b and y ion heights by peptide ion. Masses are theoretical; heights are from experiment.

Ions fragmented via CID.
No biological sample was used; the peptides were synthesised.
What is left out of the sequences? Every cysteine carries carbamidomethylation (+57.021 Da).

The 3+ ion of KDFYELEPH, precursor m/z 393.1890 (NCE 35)
127.068	4 y2²⁺
156.077	260 y1
191.590	24 y3²⁺
196.102	8 b3²⁺
244.129	80 b2
248.132	540 y4²⁺
253.130	230 y2
277.634	67 b4²⁺
312.653	63 y5²⁺
342.155	1000 b5²⁺
382.172	729 y3
391.198	4 b3
398.697	249 b6²⁺
463.219	175 b7²⁺
495.256	995 y4
511.745	690 b8²⁺
525.232	100 y8²⁺
554.261	491 b4
624.299	68 y5
683.304	590 b5
787.362	1 y6
796.388	25 b6
925.430	1 b7
934.430	1 y7
1022.483	1 b8

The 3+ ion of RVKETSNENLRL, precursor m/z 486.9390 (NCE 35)
201.147	172 y3²⁺
256.177	182 b2
257.161	91 b4²⁺
258.169	10 y4²⁺
288.203	187 y2
307.685	145 b5²⁺
351.201	122 b6²⁺
379.711	30 y6²⁺
384.272	254 b3
401.287	427 y3
408.222	227 b7²⁺
423.227	82 y7²⁺
472.743	244 b8²⁺
473.751	73 y8²⁺
513.314	237 b4
515.330	1000 y4
529.765	105 b9²⁺
538.273	17 y9²⁺
586.307	70 b10²⁺
602.320	42 y10²⁺
614.362	117 b5
644.373	857 y5
651.854	44 y11²⁺
664.357	87 b11²⁺
701.394	156 b6
758.416	369 y6
815.437	52 b7
845.448	171 y7
944.480	13 b8
946.495	30 y8
1058.522	4 b9
1075.538	19 y9
1203.633	3 y10

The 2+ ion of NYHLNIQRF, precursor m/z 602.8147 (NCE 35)
278.114	19 b2
282.169	1 y4²⁺
321.653	4 b5²⁺
322.187	66 y2
339.190	2 y5²⁺
378.195	1 b6²⁺
395.732	5 y6²⁺
415.172	180 b3
442.225	15 b7²⁺
450.246	127 y3
464.262	1000 y7²⁺
520.275	248 b8²⁺
528.257	163 b4
545.793	134 y8²⁺
563.330	105 y4
642.299	50 b5
677.373	383 y5
755.383	65 b6
790.457	410 y6
883.442	41 b7
927.516	169 y7
1039.543	6 b8
1090.579	1 y8

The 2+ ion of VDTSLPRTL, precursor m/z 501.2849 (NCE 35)
215.103	84 b2
233.150	14 y2
243.655	4 y4²⁺
300.197	11 y5²⁺
316.150	66 b3
343.713	3 y6²⁺
385.214	178 b7²⁺
389.251	27 y3
394.237	119 y7²⁺
403.182	32 b4
435.738	81 b8²⁺
486.303	1000 y4
516.266	358 b5
599.388	115 y5
613.319	11 b6
686.420	102 y6
769.420	24 b7
787.467	180 y7
870.468	23 b8
902.494	20 y8

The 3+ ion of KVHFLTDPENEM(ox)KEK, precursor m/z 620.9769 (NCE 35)
183.118	4 b3²⁺
228.171	13 b2
256.653	1 b4²⁺
276.147	12 y4²⁺
276.155	12 y2
313.195	6 b5²⁺
365.230	28 b3
397.689	46 y6²⁺
404.250	8 y3
421.232	45 b7²⁺
462.211	9 y7²⁺
510.737	1000 y8²⁺
534.280	45 b9²⁺
551.286	30 y4
568.250	29 y9²⁺
591.301	23 b10²⁺
625.382	15 b5
655.822	9 b11²⁺
675.316	60 y11²⁺
680.328	29 y5
726.430	20 b6
729.340	14 b12²⁺
748.851	172 y12²⁺
793.388	12 b13²⁺
794.371	90 y6
817.380	270 y13²⁺
841.457	600 b7
857.909	34 b14²⁺
866.914	194 y14²⁺
923.414	16 y7
938.509	4 b8
1020.467	61 y8
1067.552	21 b9
1135.494	5 y9
1181.595	1 b10
1236.541	5 y10
1310.638	1 b11
1349.625	6 y11
1457.673	1 b12
1496.694	1 y12

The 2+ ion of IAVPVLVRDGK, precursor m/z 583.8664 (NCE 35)
185.128	91 b2
204.134	50 y2
284.197	68 b3
319.161	17 y3
344.211	6 y6²⁺
381.250	15 b4
424.789	4 b8²⁺
442.272	1000 y8²⁺
475.262	51 y4
480.318	18 b5
482.303	19 b9²⁺
491.806	339 y9²⁺
510.814	16 b10²⁺
527.324	56 y10²⁺
574.331	368 y5
593.402	19 b6
687.415	67 y6
692.471	10 b7
786.483	33 y7
848.572	18 b8
883.536	719 y8
963.599	125 b9
982.604	28 y9
1020.620	26 b10
1053.641	3 y10

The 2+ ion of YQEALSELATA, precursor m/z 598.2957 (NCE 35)
191.103	163 y2
262.140	100 y3
292.129	164 b2
375.224	200 y4
421.172	115 b3
492.209	140 b4
504.266	331 y5
591.298	184 y6
605.293	1000 b5
692.325	412 b6
704.383	125 y7
775.420	83 y8
821.368	398 b7
904.462	32 y9
934.452	385 b8
1005.489	782 b9
1032.521	2 y10
1106.536	17 b10

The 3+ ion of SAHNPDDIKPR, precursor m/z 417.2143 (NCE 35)
159.076	24 b2
175.119	39 y1
200.637	47 y3²⁺
254.119	22 b5²⁺
257.179	1000 y4²⁺
272.172	532 y2
296.135	79 b3
311.633	22 b6²⁺
314.692	234 y5²⁺
369.146	43 b7²⁺
372.206	46 y6²⁺
400.267	252 y3
410.178	153 b4
420.732	42 y7²⁺
425.688	7 b8²⁺
477.754	288 y8²⁺
507.231	15 b5
513.351	46 y4
538.262	25 b10²⁺
546.283	400 y9²⁺
581.802	10 y10²⁺
622.258	71 b6
628.378	48 y5
737.285	328 b7
743.405	15 y6
840.457	30 y7
850.369	32 b8
954.500	5 y8
978.464	1 b9

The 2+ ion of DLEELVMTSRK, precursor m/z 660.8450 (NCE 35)
229.118	102 b2
303.214	131 y2
358.161	121 b3
361.205	11 y6²⁺
390.246	138 y3
417.747	40 y7²⁺
482.268	101 y8²⁺
487.203	312 b4
491.294	377 y4
546.790	316 y9²⁺
600.288	343 b5
603.332	674 y10²⁺
622.334	1000 y5
699.356	216 b6
721.403	842 y6
830.396	55 b7
834.487	410 y7
931.444	38 b8
963.529	259 y8
1018.476	2 b9
1092.572	108 y9
1174.577	88 b10

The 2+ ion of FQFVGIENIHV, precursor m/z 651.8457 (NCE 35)
255.145	67 y2
276.134	639 b2
306.161	2 y5²⁺
362.703	2 y6²⁺
368.229	25 y3
391.214	2 y7²⁺
423.203	438 b3
482.272	152 y4
514.282	67 y9²⁺
522.271	407 b4
578.311	27 y10²⁺
579.293	147 b5
593.306	244 b10²⁺
611.315	435 y5
692.377	167 b6
724.399	122 y6
781.420	1000 y7
821.419	73 b7
880.489	439 y8
935.462	21 b8
1027.557	907 y9
1048.546	48 b9
1155.616	1 y10
1185.605	6 b10

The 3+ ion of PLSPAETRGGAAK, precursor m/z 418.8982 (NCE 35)
147.113	10 y1
173.608	2 y4²⁺
202.119	1 y5²⁺
211.144	112 b2
218.150	2 y2
280.169	6 y6²⁺
289.187	1 y3
298.176	74 b3
330.693	237 y7²⁺
346.208	3 y4
395.214	8 y8²⁺
395.229	8 b4
403.230	11 y5
430.733	15 y9²⁺
466.266	2 b5
479.259	237 y10²⁺
483.754	2 b10²⁺
519.272	9 b11²⁺
522.775	1000 y11²⁺
554.791	38 b12²⁺
559.331	2 y6
579.317	193 y12²⁺
595.309	49 b6
660.379	5 y7
789.421	1 y8
852.457	1 b8
860.458	4 y9
957.511	1 y10
966.500	1 b10

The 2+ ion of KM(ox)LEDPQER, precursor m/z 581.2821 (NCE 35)
175.119	25 y1
265.140	2 y4²⁺
276.138	30 b2
304.162	9 y2
317.149	5 b5²⁺
322.654	1 y5²⁺
365.676	1 b6²⁺
387.175	7 y6²⁺
389.222	14 b3
429.705	3 b7²⁺
432.220	5 y3
494.226	8 b8²⁺
517.235	153 y8²⁺
518.264	61 b4
529.273	1000 y4
633.291	601 b5
644.300	112 y5
730.344	9 b6
773.342	63 y6
858.403	16 b7
886.427	185 y7
987.445	72 b8
1033.462	273 y8